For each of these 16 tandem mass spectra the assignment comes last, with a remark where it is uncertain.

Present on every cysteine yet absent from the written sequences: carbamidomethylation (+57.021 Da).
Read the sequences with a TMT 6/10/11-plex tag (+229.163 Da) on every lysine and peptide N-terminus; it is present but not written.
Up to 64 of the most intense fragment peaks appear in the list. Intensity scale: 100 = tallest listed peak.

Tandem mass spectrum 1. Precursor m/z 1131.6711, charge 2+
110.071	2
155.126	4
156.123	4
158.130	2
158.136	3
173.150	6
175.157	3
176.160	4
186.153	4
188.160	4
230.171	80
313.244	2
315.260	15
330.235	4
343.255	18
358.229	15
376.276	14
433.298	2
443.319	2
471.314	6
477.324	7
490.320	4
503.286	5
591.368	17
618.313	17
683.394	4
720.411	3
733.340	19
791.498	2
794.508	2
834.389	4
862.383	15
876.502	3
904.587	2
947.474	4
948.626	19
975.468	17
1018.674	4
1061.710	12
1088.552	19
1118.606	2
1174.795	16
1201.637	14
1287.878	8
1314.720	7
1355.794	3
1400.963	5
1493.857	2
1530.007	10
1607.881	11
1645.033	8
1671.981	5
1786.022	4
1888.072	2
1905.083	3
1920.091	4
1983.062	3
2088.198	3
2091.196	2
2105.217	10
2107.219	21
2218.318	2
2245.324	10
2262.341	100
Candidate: ICDDELILIKNTK
Confidence in the match: secure, 99%
Error: +0.1 ppm
Matched intensity: 74%
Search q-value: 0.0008
Protein: T-complex protein 1 subunit alpha (TCP1, P17987)
Protein positions: 356-368
Explained peaks:
* 230.171 = whole tag
* 315.260 = a1
* 343.255 = b1
* 376.276 = y1
* 477.324 = y2
* 503.286 = b2
* 591.368 = y3
* 618.313 = b3
* 733.340 = b4
* 834.389 = a5
* 862.383 = b5
* 947.474 = a6
* 948.626 = y4
* 975.468 = b6
* 1061.710 = y5
* 1088.552 = b7
* 1174.795 = y6
* 1201.637 = b8
* 1287.878 = y7
* 1314.720 = b9
* 1400.963 = y8
* 1530.007 = y9
* 1645.033 = y10
* 1671.981 = b10
* 1786.022 = b11
* 1920.091 = y12
* 2262.341 = parent

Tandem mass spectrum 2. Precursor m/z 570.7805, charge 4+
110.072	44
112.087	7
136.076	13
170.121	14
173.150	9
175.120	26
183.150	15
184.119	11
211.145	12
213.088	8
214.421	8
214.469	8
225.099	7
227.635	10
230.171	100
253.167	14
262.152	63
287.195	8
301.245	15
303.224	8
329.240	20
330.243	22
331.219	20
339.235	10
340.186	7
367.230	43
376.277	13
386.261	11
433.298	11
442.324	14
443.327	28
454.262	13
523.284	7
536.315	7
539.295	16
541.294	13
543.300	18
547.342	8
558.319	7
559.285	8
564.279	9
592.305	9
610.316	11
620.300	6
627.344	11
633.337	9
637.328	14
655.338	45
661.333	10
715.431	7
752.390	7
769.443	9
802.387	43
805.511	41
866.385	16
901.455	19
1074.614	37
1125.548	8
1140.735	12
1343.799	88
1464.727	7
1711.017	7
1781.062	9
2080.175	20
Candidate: HSSNPPLESHVGWVM(+15.99)DSR
Confidence in the match: probable, 90%
Error: -1.2 ppm
Matched intensity: 48%
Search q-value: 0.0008
Protein: La-related protein 1 (LARP1, Q6PKG0)
Protein positions: 822-839
Explained peaks:
* 110.072 = imm H
* 112.087 = imm R-NH3
* 175.120 = y1
* 184.119 = b1++
* 227.635 = b2++
* 230.171 = whole tag
* 262.152 = y2
* 339.235 = a1
* 340.186 = int(PLE)
* 367.230 = b1
* 454.262 = b2
* 523.284 = b3-H2O
* 541.294 = b3
* 559.285 = y5-CH4SO
* 564.279 = int(PLESH)
* 627.344 = a4
* 637.328 = b4-H2O
* 655.338 = b4
* 661.333 = int(PPLESH)
* 752.390 = b5
* 802.387 = y7-CH4SO
* 866.385 = y7
* 901.455 = y8-CH4SO
* 1125.548 = y10-CH4SO
* 1464.727 = y13-CH4SO

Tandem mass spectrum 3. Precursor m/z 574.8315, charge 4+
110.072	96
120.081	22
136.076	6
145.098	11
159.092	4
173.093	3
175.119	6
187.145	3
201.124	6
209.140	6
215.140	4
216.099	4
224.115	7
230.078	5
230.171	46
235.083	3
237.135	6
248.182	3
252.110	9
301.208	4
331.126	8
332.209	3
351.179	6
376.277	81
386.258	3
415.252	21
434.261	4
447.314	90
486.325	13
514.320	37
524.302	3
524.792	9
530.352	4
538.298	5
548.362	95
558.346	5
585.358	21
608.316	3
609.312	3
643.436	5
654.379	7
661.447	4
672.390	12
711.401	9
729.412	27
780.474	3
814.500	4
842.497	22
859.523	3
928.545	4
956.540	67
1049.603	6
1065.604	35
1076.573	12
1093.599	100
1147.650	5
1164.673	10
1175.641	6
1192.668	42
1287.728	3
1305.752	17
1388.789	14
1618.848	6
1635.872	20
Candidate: AGGVASGLNHVLTNDLTAK
Confidence in the match: secure, 99%
Error: +0.7 ppm
Matched intensity: 91%
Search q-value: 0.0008
Protein: Scinderin (SCIN, Q9Y6U3)
Protein positions: 119-137
Explained peaks:
* 110.072 = imm H
* 145.098 = int(TA-CO)
* 173.093 = int(TA)
* 187.145 = int(LT-CO)
* 209.140 = int(HV-CO)
* 215.140 = int(LT)
* 216.099 = int(TN)
* 224.115 = int(NH-CO)
* 230.078 = int(ND)
* 230.171 = whole tag
* 237.135 = int(HV)
* 252.110 = int(NH)
* 301.208 = b1
* 331.126 = int(TND)
* 351.179 = int(NHV)
* 376.277 = y1
* 415.252 = b3
* 447.314 = y2
* 486.325 = a4
* 514.320 = b4
* 530.352 = y3-H2O
* 538.298 = b10-H2O++
* 548.362 = y3
* 585.358 = b5
* 643.436 = y4-H2O
* 654.379 = b6-H2O
* 661.447 = y4
* 672.390 = b6
* 711.401 = b7-H2O
* 729.412 = b7
* 814.500 = a8
* 842.497 = b8
* 928.545 = a9
* 956.540 = b9
* 1065.604 = a10
* 1076.573 = b10-NH3
* 1093.599 = b10
* 1164.673 = a11
* 1175.641 = b11-NH3
* 1192.668 = b11
* 1305.752 = b12
* 1388.789 = b13-H2O
* 1618.848 = b15-NH3
* 1635.872 = b15

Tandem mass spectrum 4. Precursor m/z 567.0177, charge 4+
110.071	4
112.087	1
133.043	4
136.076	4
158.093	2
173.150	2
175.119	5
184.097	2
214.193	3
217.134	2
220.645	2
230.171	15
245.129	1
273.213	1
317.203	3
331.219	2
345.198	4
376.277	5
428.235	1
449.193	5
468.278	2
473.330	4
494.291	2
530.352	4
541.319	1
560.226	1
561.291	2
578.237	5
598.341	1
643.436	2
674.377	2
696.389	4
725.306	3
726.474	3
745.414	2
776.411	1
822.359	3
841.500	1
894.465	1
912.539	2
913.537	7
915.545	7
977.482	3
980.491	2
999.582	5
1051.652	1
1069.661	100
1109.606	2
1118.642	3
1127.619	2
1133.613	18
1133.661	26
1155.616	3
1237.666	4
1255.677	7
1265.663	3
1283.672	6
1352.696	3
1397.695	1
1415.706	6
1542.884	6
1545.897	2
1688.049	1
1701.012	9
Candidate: THTGERPFQCPFEGCGR
Confidence in the match: probable, 90%
Error: -0.0 ppm
Matched intensity: 22%
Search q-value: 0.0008
Protein: Zinc finger protein 76 (ZNF76, P36508)
Protein positions: 248-264
Explained peaks:
* 110.071 = imm H
* 112.087 = imm R-NH3
* 133.043 = imm C(cam)
* 158.093 = y1-NH3
* 175.119 = y1
* 230.171 = whole tag
* 331.219 = b1
* 449.193 = y4
* 468.278 = b2
* 560.226 = y5-H2O
* 578.237 = y5
* 725.306 = y6
* 822.359 = y7
* 894.465 = b6-NH3
* 1127.619 = a8
* 1155.616 = b8
* 1255.677 = a9
* 1265.663 = b9-H2O
* 1283.672 = b9

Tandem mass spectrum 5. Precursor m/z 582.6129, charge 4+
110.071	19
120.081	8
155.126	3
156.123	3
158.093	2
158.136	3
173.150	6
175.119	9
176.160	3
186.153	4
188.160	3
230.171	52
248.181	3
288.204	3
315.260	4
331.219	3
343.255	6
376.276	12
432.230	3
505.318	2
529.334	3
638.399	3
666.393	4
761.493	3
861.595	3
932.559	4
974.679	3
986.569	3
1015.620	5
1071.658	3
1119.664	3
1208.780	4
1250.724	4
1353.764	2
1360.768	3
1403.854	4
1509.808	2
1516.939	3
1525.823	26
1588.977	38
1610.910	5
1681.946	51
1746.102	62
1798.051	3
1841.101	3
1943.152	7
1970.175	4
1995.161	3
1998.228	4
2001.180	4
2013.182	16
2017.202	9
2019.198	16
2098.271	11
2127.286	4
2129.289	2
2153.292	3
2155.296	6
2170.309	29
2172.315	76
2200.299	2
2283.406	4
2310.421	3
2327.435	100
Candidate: TGTCLKSFIQKK
Confidence in the match: probable, 90%
Error: +0.3 ppm
Matched intensity: 27%
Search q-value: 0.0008
Protein: Eukaryotic translation initiation factor 2A (EIF2A, Q9BY44)
Protein positions: 116-127
Explained peaks:
* 120.081 = imm F
* 230.171 = whole tag
* 331.219 = b1
* 376.276 = y1
* 861.595 = y3
* 974.679 = y4
* 1119.664 = b6
* 1208.780 = y6
* 1353.764 = b8
* 2327.435 = parent

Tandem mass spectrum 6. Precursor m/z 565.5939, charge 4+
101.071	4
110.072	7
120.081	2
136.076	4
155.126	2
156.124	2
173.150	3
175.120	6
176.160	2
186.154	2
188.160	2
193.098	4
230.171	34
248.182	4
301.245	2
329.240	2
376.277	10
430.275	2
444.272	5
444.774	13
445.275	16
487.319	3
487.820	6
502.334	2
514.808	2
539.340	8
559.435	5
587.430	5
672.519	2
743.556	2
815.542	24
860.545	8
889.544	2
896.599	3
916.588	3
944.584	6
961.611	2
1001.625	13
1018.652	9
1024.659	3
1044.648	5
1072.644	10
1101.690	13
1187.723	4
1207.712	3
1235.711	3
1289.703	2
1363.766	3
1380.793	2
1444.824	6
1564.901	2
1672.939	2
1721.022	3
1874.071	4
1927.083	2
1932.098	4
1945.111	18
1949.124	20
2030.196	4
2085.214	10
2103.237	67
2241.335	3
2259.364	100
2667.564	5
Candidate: KLDEQYQKYK
Confidence in the match: secure, 99%
Error: +0.8 ppm
Matched intensity: 47%
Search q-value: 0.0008
Protein: Prefoldin subunit 3 (VBP1, P61758)
Protein positions: 52-61
Explained peaks:
* 101.071 = imm Q
* 136.076 = imm Y
* 230.171 = whole tag
* 376.277 = y1
* 539.340 = y2
* 559.435 = a1
* 587.430 = b1
* 672.519 = a2
* 815.542 = b3
* 896.599 = y3
* 916.588 = a4
* 944.584 = b4
* 1024.659 = y4
* 1044.648 = a5
* 1072.644 = b5
* 1187.723 = y5
* 1207.712 = a6
* 1235.711 = b6
* 1363.766 = b7
* 1444.824 = y7
* 1672.939 = y9
* 1721.022 = b8
* 2259.364 = parent

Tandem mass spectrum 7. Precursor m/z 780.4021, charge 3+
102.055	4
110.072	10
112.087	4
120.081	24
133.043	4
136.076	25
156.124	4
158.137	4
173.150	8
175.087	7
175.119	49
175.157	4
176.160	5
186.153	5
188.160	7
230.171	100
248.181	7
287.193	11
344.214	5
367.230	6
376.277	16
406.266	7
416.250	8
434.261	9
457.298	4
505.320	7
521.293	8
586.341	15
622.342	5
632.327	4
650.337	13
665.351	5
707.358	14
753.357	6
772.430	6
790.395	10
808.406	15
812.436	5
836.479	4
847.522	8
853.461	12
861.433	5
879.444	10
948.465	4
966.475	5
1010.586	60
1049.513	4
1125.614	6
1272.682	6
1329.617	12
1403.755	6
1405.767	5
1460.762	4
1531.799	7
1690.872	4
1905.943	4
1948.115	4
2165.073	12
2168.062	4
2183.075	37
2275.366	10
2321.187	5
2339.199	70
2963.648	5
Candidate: GFSEGTASTFDYSLKDR
Confidence in the match: secure, 99%
Error: -0.1 ppm
Matched intensity: 69%
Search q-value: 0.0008
Protein: Intermembrane lipid transfer protein VPS13C (VPS13C, Q709C8)
Protein positions: 2405-2421
Explained peaks:
* 102.055 = imm E
* 112.087 = imm R-NH3
* 120.081 = imm F
* 136.076 = imm Y
* 175.119 = y1
* 230.171 = whole tag
* 287.193 = b1
* 406.266 = a2
* 416.250 = b2-H2O
* 434.261 = b2
* 521.293 = b3
* 622.342 = a4
* 632.327 = b4-H2O
* 650.337 = b4
* 707.358 = b5
* 790.395 = b6-H2O
* 808.406 = b6
* 847.522 = y5
* 861.433 = b7-H2O
* 879.444 = b7
* 948.465 = b8-H2O
* 966.475 = b8
* 1010.586 = y6
* 1049.513 = b9-H2O
* 1125.614 = y7
* 1272.682 = y8
* 1329.617 = b11
* 1460.762 = y10
* 1531.799 = y11
* 1905.943 = y15
* 2165.073 = b16
* 2339.199 = parent

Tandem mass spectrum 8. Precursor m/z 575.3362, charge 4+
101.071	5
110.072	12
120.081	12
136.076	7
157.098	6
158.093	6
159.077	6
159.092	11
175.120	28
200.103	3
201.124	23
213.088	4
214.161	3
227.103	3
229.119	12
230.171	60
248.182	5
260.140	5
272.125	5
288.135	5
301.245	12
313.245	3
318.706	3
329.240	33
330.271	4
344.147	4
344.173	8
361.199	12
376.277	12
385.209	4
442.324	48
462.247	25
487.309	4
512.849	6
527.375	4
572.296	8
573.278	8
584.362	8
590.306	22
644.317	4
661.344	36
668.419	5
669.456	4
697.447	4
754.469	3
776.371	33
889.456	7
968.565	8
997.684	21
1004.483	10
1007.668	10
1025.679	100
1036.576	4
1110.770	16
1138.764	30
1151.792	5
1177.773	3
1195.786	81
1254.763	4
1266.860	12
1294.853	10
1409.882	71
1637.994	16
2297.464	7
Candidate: VLPEKLGVDLDAQTWR
Confidence in the match: secure, 99%
Error: +0.3 ppm
Matched intensity: 88%
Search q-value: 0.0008
Protein: Trifunctional purine biosynthetic protein adenosine-3 (GART, P22102)
Protein positions: 693-708
Explained peaks:
* 101.071 = imm Q
* 157.098 = int(GV)
* 158.093 = y1-NH3
* 159.092 = imm W
* 175.120 = y1
* 200.103 = int(AQ)
* 201.124 = int(DL-CO)
* 227.103 = int(PE)
* 229.119 = int(DL)
* 230.171 = whole tag
* 260.140 = int(TW-CO)
* 272.125 = int(GVD)
* 288.135 = int(TW)
* 301.245 = a1
* 329.240 = b1
* 344.147 = int(DLD)
* 344.173 = y2-NH3
* 361.199 = y2
* 385.209 = int(LGVD)
* 442.324 = b2
* 462.247 = y3
* 487.309 = int(EK)
* 572.296 = y4-H2O
* 573.278 = y4-NH3
* 584.362 = int(PEK)
* 590.306 = y4
* 644.317 = y5-NH3
* 661.344 = y5
* 668.419 = b4
* 697.447 = int(LPEK)
* 754.469 = int(PEKLG)
* 776.371 = y6
* 889.456 = y7
* 997.684 = a5
* 1004.483 = y8
* 1007.668 = b5-H2O
* 1025.679 = b5
* 1110.770 = a6
* 1138.764 = b6
* 1177.773 = b7-H2O
* 1195.786 = b7
* 1266.860 = a8
* 1294.853 = b8
* 1409.882 = b9
* 1637.994 = b11

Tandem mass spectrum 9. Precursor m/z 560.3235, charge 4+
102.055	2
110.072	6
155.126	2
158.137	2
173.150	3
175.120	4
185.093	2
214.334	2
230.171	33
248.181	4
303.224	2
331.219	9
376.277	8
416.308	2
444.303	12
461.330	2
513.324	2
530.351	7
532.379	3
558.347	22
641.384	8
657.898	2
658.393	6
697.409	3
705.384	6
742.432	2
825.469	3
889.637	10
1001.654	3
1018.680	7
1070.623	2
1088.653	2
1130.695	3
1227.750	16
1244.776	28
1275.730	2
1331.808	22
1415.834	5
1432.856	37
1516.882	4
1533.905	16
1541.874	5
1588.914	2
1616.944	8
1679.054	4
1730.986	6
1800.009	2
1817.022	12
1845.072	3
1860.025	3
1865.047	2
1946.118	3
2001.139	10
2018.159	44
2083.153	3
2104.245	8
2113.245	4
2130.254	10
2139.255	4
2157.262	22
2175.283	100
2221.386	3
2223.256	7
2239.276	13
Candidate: TLNM(+15.99)TTSPEEKRK
Confidence in the match: secure, 99%
Error: -0.4 ppm
Matched intensity: 47%
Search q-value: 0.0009
Protein: GMP synthase [glutamine-hydrolyzing] (GMPS, P49915)
Protein positions: 326-338
Explained peaks:
* 102.055 = imm E
* 230.171 = whole tag
* 303.224 = a1
* 331.219 = b1
* 376.277 = y1
* 416.308 = a2
* 444.303 = b2
* 530.351 = a3
* 532.379 = y2
* 558.347 = b3
* 641.384 = b4-CH4SO
* 657.898 = y7-NH3++
* 705.384 = b4
* 742.432 = b5-CH4SO
* 889.637 = y3
* 1001.654 = y4-NH3
* 1018.680 = y4
* 1130.695 = y5-NH3
* 1227.750 = y6-NH3
* 1244.776 = y6
* 1331.808 = y7
* 1415.834 = y8-NH3
* 1432.856 = y8
* 1516.882 = y9-NH3
* 1533.905 = y9
* 1616.944 = y10-CH4SO
* 1730.986 = y11-CH4SO

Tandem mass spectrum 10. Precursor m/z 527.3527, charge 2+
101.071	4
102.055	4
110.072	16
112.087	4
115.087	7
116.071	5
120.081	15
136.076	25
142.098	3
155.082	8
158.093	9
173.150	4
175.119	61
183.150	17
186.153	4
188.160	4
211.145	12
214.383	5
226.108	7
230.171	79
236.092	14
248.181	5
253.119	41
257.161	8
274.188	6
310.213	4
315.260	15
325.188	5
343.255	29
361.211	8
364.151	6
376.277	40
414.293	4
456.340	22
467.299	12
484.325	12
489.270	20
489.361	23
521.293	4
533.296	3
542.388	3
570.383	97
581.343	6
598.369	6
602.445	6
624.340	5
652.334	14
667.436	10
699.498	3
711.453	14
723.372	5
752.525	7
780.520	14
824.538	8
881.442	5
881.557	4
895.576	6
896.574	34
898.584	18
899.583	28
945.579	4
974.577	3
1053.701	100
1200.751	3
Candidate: LLNPLVR
Confidence in the match: secure, 99%
Error: -0.1 ppm
Matched intensity: 54%
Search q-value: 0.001
Protein: Serine/threonine-protein kinase WNK2 (WNK2, Q9Y3S1)
Protein positions: 1996-2002
Explained peaks:
* 112.087 = imm R-NH3
* 158.093 = y1-NH3
* 175.119 = y1
* 230.171 = whole tag
* 257.161 = y2-NH3
* 274.188 = y2
* 310.213 = int(PLV)
* 315.260 = a1
* 325.188 = int(LNP)
* 343.255 = b1
* 456.340 = b2
* 467.299 = y4-NH3
* 484.325 = y4
* 542.388 = a3
* 570.383 = b3
* 581.343 = y5-NH3
* 598.369 = y5
* 667.436 = b4
* 711.453 = y6
* 752.525 = a5
* 780.520 = b5
* 1053.701 = parent

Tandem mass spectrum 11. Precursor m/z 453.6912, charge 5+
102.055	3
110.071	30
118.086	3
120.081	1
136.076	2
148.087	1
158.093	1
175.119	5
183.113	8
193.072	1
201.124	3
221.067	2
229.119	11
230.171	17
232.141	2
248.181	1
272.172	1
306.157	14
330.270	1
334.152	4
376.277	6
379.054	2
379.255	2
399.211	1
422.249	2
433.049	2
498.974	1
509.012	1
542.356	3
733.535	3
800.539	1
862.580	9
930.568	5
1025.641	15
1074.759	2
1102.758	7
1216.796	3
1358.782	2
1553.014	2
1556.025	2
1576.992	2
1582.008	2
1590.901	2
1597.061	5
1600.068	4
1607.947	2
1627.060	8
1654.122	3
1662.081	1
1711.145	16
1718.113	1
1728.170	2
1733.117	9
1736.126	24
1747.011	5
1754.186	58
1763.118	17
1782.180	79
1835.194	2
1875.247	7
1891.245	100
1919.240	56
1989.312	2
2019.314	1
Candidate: SKAKPPKGAHVEV
Confidence in the match: probable, 95%
Error: +0.4 ppm
Matched intensity: 65%
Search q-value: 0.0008
Protein: Structural maintenance of chromosomes protein 2 (SMC2, O95347)
Protein positions: 1185-1197
Explained peaks:
* 102.055 = imm E
* 110.071 = imm H
* 118.086 = y1
* 229.119 = y2-H2O
* 230.171 = whole tag
* 1074.759 = a4
* 1102.758 = b4
* 1654.122 = b7
* 1711.145 = b8
* 1754.186 = a9
* 1782.180 = b9
* 1891.245 = a10
* 1919.240 = b10

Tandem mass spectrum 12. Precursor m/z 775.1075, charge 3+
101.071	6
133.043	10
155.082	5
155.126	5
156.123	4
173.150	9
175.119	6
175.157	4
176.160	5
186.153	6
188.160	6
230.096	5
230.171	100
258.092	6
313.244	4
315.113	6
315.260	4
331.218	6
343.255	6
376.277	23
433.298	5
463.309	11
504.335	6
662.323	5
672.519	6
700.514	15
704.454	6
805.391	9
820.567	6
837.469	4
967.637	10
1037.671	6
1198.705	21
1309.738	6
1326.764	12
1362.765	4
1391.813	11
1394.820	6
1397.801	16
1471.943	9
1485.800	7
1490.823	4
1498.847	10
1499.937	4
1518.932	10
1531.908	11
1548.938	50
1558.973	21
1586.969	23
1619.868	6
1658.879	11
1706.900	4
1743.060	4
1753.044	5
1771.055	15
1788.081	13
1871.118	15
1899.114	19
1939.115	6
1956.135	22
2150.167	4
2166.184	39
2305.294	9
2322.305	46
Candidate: TSSNADKSLQESLQK
Confidence in the match: probable, 90%
Error: +0.3 ppm
Matched intensity: 24%
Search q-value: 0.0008
Protein: Rho-associated protein kinase 1 (ROCK1, Q13464)
Protein positions: 416-430
Explained peaks:
* 101.071 = imm Q
* 230.171 = whole tag
* 331.218 = b1
* 376.277 = y1
* 504.335 = y2
* 704.454 = y4
* 805.391 = b6
* 1362.765 = b9
* 1490.823 = b10
* 1518.932 = y9
* 1619.868 = b11
* 1706.900 = b12

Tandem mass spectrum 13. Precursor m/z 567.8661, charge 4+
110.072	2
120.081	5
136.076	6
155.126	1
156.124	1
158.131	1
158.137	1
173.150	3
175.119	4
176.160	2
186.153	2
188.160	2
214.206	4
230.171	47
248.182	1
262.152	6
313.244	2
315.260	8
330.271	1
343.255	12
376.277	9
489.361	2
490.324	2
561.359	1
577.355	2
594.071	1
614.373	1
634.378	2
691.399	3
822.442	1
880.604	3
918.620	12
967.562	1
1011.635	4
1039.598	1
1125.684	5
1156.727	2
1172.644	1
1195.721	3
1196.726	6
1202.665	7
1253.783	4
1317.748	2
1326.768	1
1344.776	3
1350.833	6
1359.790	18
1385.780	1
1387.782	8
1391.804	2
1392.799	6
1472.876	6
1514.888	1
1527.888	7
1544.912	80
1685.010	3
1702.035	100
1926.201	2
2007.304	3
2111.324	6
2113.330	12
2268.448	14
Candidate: LFAKPPPVIKVESR
Confidence in the match: probable, 90%
Error: +0.7 ppm
Matched intensity: 27%
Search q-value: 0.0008
Protein: Probable ATP-dependent RNA helicase DHX37 (DHX37, Q8IY37)
Protein positions: 422-435
Explained peaks:
* 120.081 = imm F
* 175.119 = y1
* 230.171 = whole tag
* 262.152 = y2
* 315.260 = a1
* 343.255 = b1
* 490.324 = b2
* 561.359 = b3
* 918.620 = b4
* 1156.727 = y8
* 1253.783 = y9
* 1350.833 = y10
* 1926.201 = y13
* 2007.304 = b12
* 2268.448 = parent

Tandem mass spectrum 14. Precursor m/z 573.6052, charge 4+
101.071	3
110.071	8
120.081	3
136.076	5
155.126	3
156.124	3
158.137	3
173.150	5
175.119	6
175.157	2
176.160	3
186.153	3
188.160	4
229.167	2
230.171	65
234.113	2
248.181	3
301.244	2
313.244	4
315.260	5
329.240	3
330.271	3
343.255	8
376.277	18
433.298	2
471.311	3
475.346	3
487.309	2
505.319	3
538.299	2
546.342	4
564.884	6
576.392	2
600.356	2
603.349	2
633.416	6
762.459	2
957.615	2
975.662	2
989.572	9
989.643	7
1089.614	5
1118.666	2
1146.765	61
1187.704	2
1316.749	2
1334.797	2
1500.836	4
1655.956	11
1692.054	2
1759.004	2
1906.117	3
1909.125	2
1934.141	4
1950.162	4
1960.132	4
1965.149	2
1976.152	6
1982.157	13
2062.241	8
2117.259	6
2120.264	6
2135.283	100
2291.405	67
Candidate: LQEKTEELKEK
Confidence in the match: probable, 90%
Error: -0.1 ppm
Matched intensity: 34%
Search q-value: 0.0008
Protein: Unconventional myosin-Vc (MYO5C, Q9NQX4)
Protein positions: 979-989
Explained peaks:
* 101.071 = imm Q
* 230.171 = whole tag
* 315.260 = a1
* 343.255 = b1
* 376.277 = y1
* 471.311 = b2
* 487.309 = y2-H2O
* 505.319 = y2
* 600.356 = b3
* 957.615 = b4
* 975.662 = y4
* 1187.704 = b6
* 1316.749 = b7
* 1334.797 = y7
* 1692.054 = y8
* 2291.405 = parent

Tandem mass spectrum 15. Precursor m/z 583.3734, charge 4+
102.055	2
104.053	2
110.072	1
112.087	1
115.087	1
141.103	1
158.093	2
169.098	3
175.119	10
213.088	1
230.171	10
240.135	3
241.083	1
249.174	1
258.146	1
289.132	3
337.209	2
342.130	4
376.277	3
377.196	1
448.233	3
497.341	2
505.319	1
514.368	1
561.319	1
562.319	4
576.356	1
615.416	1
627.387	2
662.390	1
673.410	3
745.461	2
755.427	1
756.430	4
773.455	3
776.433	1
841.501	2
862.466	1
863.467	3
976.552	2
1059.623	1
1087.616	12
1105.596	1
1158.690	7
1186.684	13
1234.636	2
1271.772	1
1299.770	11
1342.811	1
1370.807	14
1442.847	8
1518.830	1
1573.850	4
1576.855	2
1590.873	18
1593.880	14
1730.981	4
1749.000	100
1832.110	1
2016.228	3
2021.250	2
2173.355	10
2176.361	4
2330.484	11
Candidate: ISVKEQGLFHKK
Confidence in the match: uncertain, 60%
Close rivals: other, uncertain, 40%
Explained peaks:
* 102.055 = imm E
* 110.072 = imm H
* 230.171 = whole tag
* 376.277 = y1
* 2330.484 = parent

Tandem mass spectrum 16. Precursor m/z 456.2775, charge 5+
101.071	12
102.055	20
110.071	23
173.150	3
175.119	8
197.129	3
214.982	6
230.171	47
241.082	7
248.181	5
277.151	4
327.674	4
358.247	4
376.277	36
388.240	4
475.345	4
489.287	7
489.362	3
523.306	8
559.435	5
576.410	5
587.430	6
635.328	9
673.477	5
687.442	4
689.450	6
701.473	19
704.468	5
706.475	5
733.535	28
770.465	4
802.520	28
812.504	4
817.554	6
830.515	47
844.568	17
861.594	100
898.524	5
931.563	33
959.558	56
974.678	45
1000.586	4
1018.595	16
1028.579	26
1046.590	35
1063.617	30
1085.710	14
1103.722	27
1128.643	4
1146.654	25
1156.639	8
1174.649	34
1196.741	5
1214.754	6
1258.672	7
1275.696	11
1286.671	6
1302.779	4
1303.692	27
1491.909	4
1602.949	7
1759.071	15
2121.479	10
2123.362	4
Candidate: KNEESQEIQKK
Confidence in the match: secure, 99%
Error: -0.0 ppm
Matched intensity: 76%
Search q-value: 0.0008
Protein: Rho-associated protein kinase 2 (ROCK2, O75116)
Protein positions: 438-448
Explained peaks:
* 101.071 = imm Q
* 102.055 = imm E
* 230.171 = whole tag
* 376.277 = y1
* 559.435 = a1
* 587.430 = b1
* 673.477 = a2
* 701.473 = b2
* 733.535 = y2
* 802.520 = a3
* 812.504 = b3-H2O
* 830.515 = b3
* 844.568 = y3-NH3
* 861.594 = y3
* 931.563 = a4
* 959.558 = b4
* 974.678 = y4
* 1018.595 = a5
* 1028.579 = b5-H2O
* 1046.590 = b5
* 1085.710 = y5-H2O
* 1103.722 = y5
* 1146.654 = a6
* 1156.639 = b6-H2O
* 1174.649 = b6
* 1214.754 = y6-NH3
* 1275.696 = a7
* 1286.671 = b7-NH3
* 1303.692 = b7

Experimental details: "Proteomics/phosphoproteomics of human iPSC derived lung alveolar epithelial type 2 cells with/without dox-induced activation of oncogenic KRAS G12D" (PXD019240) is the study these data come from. Species: Homo sapiens. Protein digestion was performed with trypsin. Note that the instrument was Q Exactive HF-X. Fragments with a clear isotope pattern were recalculated as singly charged ions.